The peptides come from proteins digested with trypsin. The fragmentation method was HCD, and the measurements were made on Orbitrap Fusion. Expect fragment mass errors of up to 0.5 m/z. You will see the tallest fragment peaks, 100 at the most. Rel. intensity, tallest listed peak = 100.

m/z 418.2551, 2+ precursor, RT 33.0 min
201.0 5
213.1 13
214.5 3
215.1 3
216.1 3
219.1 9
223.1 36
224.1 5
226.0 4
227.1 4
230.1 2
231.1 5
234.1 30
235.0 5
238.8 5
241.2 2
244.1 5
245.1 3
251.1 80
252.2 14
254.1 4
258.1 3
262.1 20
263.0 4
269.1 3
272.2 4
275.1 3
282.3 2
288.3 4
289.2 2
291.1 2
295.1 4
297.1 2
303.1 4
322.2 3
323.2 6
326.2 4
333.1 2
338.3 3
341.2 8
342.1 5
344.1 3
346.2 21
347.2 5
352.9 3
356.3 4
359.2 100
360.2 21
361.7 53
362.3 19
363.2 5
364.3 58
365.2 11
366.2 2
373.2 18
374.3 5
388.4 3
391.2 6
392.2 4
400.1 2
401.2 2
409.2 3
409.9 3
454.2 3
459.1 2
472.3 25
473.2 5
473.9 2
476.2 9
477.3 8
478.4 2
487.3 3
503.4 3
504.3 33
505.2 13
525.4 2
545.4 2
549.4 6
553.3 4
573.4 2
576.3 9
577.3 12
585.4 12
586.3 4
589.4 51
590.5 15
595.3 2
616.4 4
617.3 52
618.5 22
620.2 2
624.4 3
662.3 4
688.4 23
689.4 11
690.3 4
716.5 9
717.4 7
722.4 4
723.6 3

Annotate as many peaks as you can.
y2 +DK: 262.1
y3 +P: 359.2
y4 +I: 472.3
y5 +I: 585.4
y6 +H: 722.4
y6²⁺: 361.7
b2 +IH: 251.1
b3 +I: 364.3
y2-H2O: 244.1
y3-H2O: 341.2
y4-H2O: 454.2
b3-H2O: 346.2
a2: 223.1
y3 iso1: 360.2
b3 iso1: 365.2
y4 iso1: 473.2
y5 iso1: 586.3

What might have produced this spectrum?
IHIIPDK
Conf.: high, 99%
Also possible: none

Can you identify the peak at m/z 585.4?
m/z 585.4: y5, the last 5 residues (IIPDK), charge 1+.